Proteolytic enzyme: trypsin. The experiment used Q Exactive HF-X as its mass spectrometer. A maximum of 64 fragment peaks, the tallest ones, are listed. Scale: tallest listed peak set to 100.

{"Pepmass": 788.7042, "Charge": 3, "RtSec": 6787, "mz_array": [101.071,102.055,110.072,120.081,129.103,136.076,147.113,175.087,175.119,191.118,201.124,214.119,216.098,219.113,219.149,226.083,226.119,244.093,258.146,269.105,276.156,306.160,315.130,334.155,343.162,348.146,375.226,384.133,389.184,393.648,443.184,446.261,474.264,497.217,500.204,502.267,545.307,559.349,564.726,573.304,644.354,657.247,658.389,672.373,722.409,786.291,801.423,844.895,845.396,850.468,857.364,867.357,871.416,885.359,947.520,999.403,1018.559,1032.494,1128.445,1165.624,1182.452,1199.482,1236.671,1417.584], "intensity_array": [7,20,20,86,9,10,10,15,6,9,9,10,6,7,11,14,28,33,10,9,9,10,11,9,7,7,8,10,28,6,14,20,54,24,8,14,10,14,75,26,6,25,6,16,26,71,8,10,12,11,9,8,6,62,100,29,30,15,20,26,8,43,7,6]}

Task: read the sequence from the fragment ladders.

For precursor m/z 788.7042 and charge 3+: neutral mass 2363.091 Da.

y ions in order from the C-terminus, measured from water plus a proton (19.018):
y1 147.113: +128.095 = K
y2 276.156: +129.043 = E
y3 375.226: +99.070 = V
y4 446.261: +71.035 = A
y5 559.349: +113.088 = L/I
y6 722.409: +163.060 = Y
y7 850.468: +128.059 = Q
y8 947.520: +97.052 = P
y9 1018.559: +71.039 = A
y10 1165.624: +147.065 = F
y11 1236.671: +71.047 = A
End of the y ladder to MH+: 1127.43 = an unresolved gap

Start at 1.007 (a proton) and follow the b series from the N-terminus:
b2 269.105: +268.098 = a gap (could be H + M, in either order)
b3 384.133: +115.028 = D
b4 497.217: +113.084 = L/I
b5 657.247: +160.030 = C(+57.02)
b6 786.291: +129.044 = E
b7 885.359: +99.068 = V
b8 999.403: +114.044 = N
b9 1128.445: +129.042 = E
b10 1199.482: +71.037 = A
b12 1417.584: +218.102 = a gap (could be A + F, in either order)

What the steps support is [268.098]DLC(cam)EVNEAFAPQYLAVEK; they leave the rest open. Any L could be I.

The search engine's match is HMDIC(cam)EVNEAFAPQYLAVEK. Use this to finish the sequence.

HM weighs 268.099, for the gap of 268.098.
Its calculated mass is 2363.093 Da, and the precursor gives 2363.091.

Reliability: near certain, 99%
Peak annotations: {"y8": 947.520, "immonium F": 120.081, "b9^2": 564.726, "b6": 786.291, "b7": 885.359, "y8^2": 474.264, "b10": 1199.482, "int. NE": 244.093, "y9": 1018.559, "b8": 999.403, "int. PQ": 226.119, "int. PQY": 389.184, "int. PQYLA": 573.304, "y6": 722.409, "y10": 1165.624, "b5": 657.247, "b4": 497.217, "y4": 446.261, "b9": 1128.445, "immonium E": 102.055, "immonium H": 110.072, "int. PQYLAV": 672.373, "int. NE-H2O": 226.083, "y5": 559.349, "b7^2": 443.184, "int. PQYL": 502.267, "y7": 850.468, "int. NEA": 315.130, "b3": 384.133, "int. VN": 214.119, "y1": 147.113, "immonium Y": 136.076, "y2-H2O": 258.146, "y2": 276.156, "a7": 857.364, "b2": 269.105, "y1-H2O": 129.103, "int. AF-CO": 191.118, "b7-H2O": 867.357, "y3": 375.226, "b10-NH3": 1182.452, "b8^2": 500.204, "y11": 1236.671, "int. EVN": 343.162, "immonium Q": 101.071, "int. AF": 219.113, "b12": 1417.584, "b6^2": 393.648, "int. NE-CO": 216.098}